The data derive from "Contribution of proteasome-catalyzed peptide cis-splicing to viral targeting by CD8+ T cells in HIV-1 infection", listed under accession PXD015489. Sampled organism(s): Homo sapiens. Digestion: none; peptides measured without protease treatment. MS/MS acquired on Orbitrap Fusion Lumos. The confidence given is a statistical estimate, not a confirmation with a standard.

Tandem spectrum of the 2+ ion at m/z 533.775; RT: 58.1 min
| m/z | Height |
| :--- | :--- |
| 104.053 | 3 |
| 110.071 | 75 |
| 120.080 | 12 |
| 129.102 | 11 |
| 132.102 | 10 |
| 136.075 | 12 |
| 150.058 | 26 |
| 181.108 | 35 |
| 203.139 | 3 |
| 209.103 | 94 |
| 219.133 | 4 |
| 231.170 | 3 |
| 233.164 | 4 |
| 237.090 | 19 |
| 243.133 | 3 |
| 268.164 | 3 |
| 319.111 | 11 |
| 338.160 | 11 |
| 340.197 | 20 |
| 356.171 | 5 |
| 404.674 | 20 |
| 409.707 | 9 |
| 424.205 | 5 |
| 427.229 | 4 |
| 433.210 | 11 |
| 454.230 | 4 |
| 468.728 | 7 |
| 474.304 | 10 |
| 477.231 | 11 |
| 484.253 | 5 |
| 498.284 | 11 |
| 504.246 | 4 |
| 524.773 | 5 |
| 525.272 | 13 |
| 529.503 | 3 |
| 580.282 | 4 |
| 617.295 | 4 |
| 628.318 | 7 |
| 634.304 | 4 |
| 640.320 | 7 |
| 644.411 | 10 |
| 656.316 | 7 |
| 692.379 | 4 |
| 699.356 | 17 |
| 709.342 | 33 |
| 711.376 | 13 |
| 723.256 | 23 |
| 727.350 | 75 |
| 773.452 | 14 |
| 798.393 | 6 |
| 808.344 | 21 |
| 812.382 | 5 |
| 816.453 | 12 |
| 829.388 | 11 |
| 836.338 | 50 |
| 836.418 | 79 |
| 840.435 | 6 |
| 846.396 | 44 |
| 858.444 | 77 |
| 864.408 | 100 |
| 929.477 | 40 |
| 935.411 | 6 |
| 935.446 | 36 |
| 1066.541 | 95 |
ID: HAFGGLGSHAL, 0.99
Modifications: none
Formula: C48H71N15O13
Calculated mass: 1065.5356 Da
Share of listed intensity explained: 69%
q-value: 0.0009
Organism: Homo sapiens
Marked peaks:
mz,ion
110.07,immonium H
120.08,immonium F
132.10,y1
181.11,a2
203.14,y2
209.10,b2
338.16,b3-H2O
340.20,y3
356.17,b3
427.23,y4
484.25,y5
524.77,p-H2O++
640.32,b7
699.36,a8
709.34,b8-H2O
711.38,y8
727.35,b8
836.42,a9
840.44,y9-H2O
846.40,b9-H2O
858.44,y9
864.41,b9
929.48,y10
935.45,b10
1066.54,p